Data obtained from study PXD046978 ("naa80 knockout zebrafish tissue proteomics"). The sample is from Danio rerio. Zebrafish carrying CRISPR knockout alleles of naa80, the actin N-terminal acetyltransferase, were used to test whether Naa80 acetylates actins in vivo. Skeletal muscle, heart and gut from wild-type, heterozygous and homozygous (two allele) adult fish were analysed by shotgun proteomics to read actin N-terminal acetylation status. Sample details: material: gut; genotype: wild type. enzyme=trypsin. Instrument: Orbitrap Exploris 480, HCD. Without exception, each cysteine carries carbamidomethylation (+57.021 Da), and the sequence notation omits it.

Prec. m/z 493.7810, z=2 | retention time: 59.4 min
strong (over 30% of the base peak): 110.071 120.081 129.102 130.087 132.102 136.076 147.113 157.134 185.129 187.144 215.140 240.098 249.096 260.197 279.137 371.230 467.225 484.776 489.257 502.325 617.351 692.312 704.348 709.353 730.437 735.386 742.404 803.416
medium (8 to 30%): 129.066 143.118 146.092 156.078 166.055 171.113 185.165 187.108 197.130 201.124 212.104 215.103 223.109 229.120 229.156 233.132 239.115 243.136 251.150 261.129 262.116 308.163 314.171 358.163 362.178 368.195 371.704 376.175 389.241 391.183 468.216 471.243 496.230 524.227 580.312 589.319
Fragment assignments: 147.113 [y1]; 260.197 [y2]; 389.241 [y3]; 502.325 [y4]; 617.351 [y5]; 730.437 [y6]; 129.102 [y1-18]; 130.087 [y1-17]; 371.230 [y3-18]; 239.115 [b2-18]; 240.098 [b2-17]; 467.225 [b4-18]; 580.312 [b5-18]; 709.353 [b6-18]; 484.776 [p-18(2+)]; 358.163 [internal DIE]; 471.243 [internal IDIE]
ID: QQIDIELK
Probability: 99%
PTMs: none | Formula: C43H75N11O15 | Calculated monoisotopic mass: 985.5444 Da | Bonds covered: 6 of 7 | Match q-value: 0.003 | Species: Danio rerio | Residues whose order the peaks leave open: none